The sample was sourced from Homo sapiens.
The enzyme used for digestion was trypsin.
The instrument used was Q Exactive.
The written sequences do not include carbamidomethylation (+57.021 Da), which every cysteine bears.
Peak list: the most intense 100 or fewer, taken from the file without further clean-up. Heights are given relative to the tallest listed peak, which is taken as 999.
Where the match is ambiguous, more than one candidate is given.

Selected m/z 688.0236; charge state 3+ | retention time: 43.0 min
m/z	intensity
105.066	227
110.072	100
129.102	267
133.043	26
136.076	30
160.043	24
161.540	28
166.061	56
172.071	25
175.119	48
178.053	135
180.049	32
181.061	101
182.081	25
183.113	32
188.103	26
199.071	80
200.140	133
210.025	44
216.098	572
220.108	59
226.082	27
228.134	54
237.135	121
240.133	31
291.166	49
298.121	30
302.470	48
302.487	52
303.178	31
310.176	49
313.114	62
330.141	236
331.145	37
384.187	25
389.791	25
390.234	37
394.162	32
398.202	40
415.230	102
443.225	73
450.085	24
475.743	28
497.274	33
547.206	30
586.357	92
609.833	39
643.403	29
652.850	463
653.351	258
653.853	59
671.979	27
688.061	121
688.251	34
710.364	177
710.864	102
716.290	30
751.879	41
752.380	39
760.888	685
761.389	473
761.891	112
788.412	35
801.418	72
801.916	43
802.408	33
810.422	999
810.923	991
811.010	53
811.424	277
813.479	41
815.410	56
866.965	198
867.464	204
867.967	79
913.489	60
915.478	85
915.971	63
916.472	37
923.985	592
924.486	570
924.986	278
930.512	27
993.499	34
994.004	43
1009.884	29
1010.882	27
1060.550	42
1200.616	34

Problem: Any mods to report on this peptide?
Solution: Modifications to report: none.

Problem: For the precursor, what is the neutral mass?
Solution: Mass (neutral) 2061.049 Da, computed as (m/z − 1.00728) × 3.

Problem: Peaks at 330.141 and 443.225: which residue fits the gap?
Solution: The residue mass of leucine or isoleucine (L/I) is 113.084, which matches the gap of 113.084.

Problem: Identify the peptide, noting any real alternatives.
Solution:
  SQNIVTDSSSLSAEAIRQR (prob. 0.99)

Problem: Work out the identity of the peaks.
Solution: 175.119 is y1, 188.103 is a2, 199.071 is b2-NH3, 200.140 is internal-NI-CO, 216.098 is b2, 228.134 is internal-NI, 303.178 is y2, 313.114 is b3-NH3, 330.141 is b3, 331.145 is b3 iso1, 415.230 is a4, 443.225 is b4, 643.403 is y5, 652.850 is y12++, 653.351 is y12++ iso1, 653.853 is y12++ iso2, 710.364 is y13++, 710.864 is y13++ iso1, 751.879 is y14-H2O++, 752.380 is y14-H2O++ iso1, 760.888 is y14++, 761.389 is y14++ iso1, 761.891 is y14++ iso2, 801.418 is y15-H2O++, 801.916 is y15-H2O++ iso1, 810.422 is y15++, 810.923 is y15++ iso1, 811.424 is y15++ iso2, 866.965 is y16++, 867.464 is y16++ iso1, 867.967 is y16++ iso2, 913.489 is y8-NH3, 915.478 is y17-NH3++, 915.971 is y17-NH3++ iso1, 916.472 is y17-NH3++ iso2, 923.985 is y17++, 924.486 is y17++ iso1, 924.986 is y17++ iso2, 930.512 is y8

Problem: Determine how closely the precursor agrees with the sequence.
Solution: Theoretical m/z 688.0223; mass error +1.9 ppm.

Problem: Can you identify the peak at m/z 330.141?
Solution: It is b3 at m/z 330.141: the first 3 residues (SQN), charge 1+.

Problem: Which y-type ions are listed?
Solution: y1, y2, y5, y8, y12, y13, y14, y15, y16 and y17.

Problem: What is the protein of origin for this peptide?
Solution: Spectrin beta chain, non-erythrocytic 1 (SPTBN1, Q01082), residues 1548 to 1566.